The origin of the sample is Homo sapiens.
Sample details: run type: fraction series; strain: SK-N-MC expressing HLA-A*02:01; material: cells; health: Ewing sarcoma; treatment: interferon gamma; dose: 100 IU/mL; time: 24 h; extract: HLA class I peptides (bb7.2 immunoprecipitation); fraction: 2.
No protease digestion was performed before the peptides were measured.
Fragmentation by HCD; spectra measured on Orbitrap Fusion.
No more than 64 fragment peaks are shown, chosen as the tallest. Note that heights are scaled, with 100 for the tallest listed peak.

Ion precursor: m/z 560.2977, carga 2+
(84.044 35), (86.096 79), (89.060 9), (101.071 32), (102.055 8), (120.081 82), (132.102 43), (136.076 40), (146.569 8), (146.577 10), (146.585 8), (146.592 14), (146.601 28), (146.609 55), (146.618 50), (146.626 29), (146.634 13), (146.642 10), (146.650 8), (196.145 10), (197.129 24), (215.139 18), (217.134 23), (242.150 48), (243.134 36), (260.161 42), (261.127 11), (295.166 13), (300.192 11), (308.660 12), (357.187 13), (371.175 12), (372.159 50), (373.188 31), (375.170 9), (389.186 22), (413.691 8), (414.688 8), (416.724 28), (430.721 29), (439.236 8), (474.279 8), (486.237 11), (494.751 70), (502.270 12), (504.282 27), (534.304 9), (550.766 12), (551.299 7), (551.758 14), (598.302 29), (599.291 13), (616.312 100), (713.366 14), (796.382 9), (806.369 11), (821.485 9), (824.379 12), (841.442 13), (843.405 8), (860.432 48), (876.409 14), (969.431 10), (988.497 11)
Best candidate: QLM(ox)INPFQL, very high
Bonds covered: 7 of 8; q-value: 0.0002; From protein: Zinc finger homeobox protein 4 (ZFHX4, Q86UP3); Organism: Homo sapiens; Residues the ladder does not order: Q1-L2
Assignments:
(84.044 35) Q-NH3 immonium, (86.096 79) L/I immonium, (89.060 9) none, (101.071 32) a1, (102.055 8) none, (120.081 82) F immonium, (132.102 43) y1, (136.076 40) none, (146.569 8) none, (146.577 10) none, (146.585 8) none, (146.592 14) none, (146.601 28) none, (146.609 55) none, (146.618 50) none, (146.626 29) none, (146.634 13) none, (146.642 10) none, (146.650 8) none, (196.145 10) none, (197.129 24) none, (215.139 18) none, (217.134 23) none, (242.150 48) b2, (243.134 36) y2-NH3, (260.161 42) y2, (261.127 11) int(LM(ox)), (295.166 13) none, (300.192 11) none, (308.660 12) none, (357.187 13) none, (371.175 12) b3-H2O, (372.159 50) b3-NH3, (373.188 31) int(PFQ), (375.170 9) int(M(ox)IN), (389.186 22) b3, (413.691 8) none, (414.688 8) none, (416.724 28) none, (430.721 29) none, (439.236 8) none, (474.279 8) a4, (486.237 11) none, (494.751 70) none, (502.270 12) b4, (504.282 27) y4, (534.304 9) none, (550.766 12) none, (551.299 7) none, (551.758 14) none, (598.302 29) b5-H2O, (599.291 13) b5-NH3, (616.312 100) b5, (713.366 14) b6, (796.382 9) none, (806.369 11) none, (821.485 9) none, (824.379 12) none, (841.442 13) none, (843.405 8) b7-NH3, (860.432 48) b7, (876.409 14) none, (969.431 10) none, (988.497 11) b8